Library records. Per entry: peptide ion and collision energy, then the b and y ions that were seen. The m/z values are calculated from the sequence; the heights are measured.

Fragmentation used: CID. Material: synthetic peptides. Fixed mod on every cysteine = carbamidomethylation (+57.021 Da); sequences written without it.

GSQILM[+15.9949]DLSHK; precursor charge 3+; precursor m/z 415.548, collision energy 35
145.061	8	b2
242.648	3	y4++
273.119	5	b3
371.204	4	y3
373.679	6	y6++
386.203	6	b4
430.221	32	y7++
486.763	79	y8++
499.287	1	b5
549.766	1	b10++
550.792	100	y9++
599.315	2	y5

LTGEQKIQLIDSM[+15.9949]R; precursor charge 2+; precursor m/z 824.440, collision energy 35
409.186	64	y3
524.213	55	y4
529.262	18	b5
624.342	18	y10++
637.297	27	y5
657.357	36	b6
717.375	55	y12++
750.381	64	y6
767.898	27	y13++
770.441	91	b7
878.440	91	y7
898.499	36	b8
991.524	100	y8
1011.583	27	b9
1119.619	36	y9
1124.667	64	b10
1239.694	100	b11
1247.678	18	y10

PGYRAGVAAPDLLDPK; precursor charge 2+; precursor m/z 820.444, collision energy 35
244.166	9	y2
474.246	1	b4
528.267	2	b11++
585.361	7	y5
698.865	13	b14++
701.373	2	b7
747.391	1	b15++
772.410	4	b8
797.440	6	y7
843.447	8	b9
868.477	1	y8
939.515	1	y9
1055.527	13	b11
1166.642	1	y12
1168.611	2	b12
1281.695	5	b13
1396.722	100	b14

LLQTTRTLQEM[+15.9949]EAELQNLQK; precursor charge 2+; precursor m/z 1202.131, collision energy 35
502.298	12	y4
713.430	12	b6
743.441	38	y6
872.484	25	y7
927.562	38	b8
943.521	50	y8
1055.621	50	b9
1065.049	38	b18++
1072.563	12	y9
1089.047	12	y18++
1129.078	12	b19++
1184.663	100	b10
1331.699	12	b11
1460.741	38	b12
1531.778	25	b13
1660.821	50	b14
1773.905	25	b15
1901.964	25	b16

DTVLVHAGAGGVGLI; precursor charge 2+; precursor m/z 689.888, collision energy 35
245.186	2	y2
302.207	7	y3
316.150	4	b3
401.276	2	y4
429.234	6	b4
458.297	2	y5
489.754	1	b11++
515.319	7	y6
528.303	7	b5
532.317	4	y12++
539.288	4	b12++
567.799	28	b13++
581.851	5	y13++
586.356	4	y7
624.341	100	b14++
643.377	3	y8
665.362	6	b6
714.414	5	y9
736.399	4	b7
793.420	5	b8
851.473	21	y10
864.457	15	b9
921.479	7	b10
950.542	12	y11
978.500	7	b11
1063.626	10	y12
1077.569	37	b12
1134.590	19	b13
1247.674	4	b14

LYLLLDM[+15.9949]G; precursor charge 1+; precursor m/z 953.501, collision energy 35
277.155	6	b2
338.102	10	y3
390.239	31	b3
451.186	32	y4
503.323	38	b4
564.270	38	y5
616.407	45	b5
677.354	45	y6
731.434	48	b6
840.417	4	y7
878.469	100	b7

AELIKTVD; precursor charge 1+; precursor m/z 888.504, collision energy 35
314.171	27	b3
427.255	26	b4
462.256	17	y4
555.350	20	b5
575.340	8	y5
656.398	53	b6
688.424	12	y6
755.466	100	b7
817.467	3	y7

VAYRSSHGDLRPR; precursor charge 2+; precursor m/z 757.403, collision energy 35
490.277	4	b4
541.357	61	y4
577.309	4	b5
621.821	4	b11++
656.384	4	y5
664.341	7	b6
670.347	25	b12++
707.869	14	y12++
713.405	7	y6
973.449	100	b9
1024.528	4	y9
1242.634	4	b11

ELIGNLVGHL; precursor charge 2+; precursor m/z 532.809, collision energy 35
243.134	25	b2
269.161	8	y2
326.182	100	y3
326.692	14	y6++
356.218	11	b3
411.745	63	y8++
413.239	3	b4
425.251	90	y4
467.261	11	b9++
468.287	4	y9++
527.282	3	b5
538.335	18	y5
640.366	7	b6
652.378	17	y6
709.399	93	y7
739.435	9	b7
796.456	1	b8
822.483	44	y8

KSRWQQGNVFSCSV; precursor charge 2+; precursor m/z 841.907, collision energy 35
365.149	14	y3
372.235	1	b3
452.181	11	y4
493.252	1	b8++
542.786	6	b9++
558.315	14	b4
599.249	33	y5
616.320	39	b10++
659.836	21	b11++
686.373	56	b5
698.318	14	y6
734.344	17	y12++
739.852	46	b12++
777.860	17	y13++
783.368	70	b13++
812.361	23	y7
814.432	61	b6
869.382	9	y8
871.453	17	b7
985.496	37	b8
997.441	19	y9
1084.565	100	b9
1125.499	3	y10
1231.633	50	b10
1311.579	4	y11
1318.665	14	b11
1467.680	6	y12
1554.712	16	y13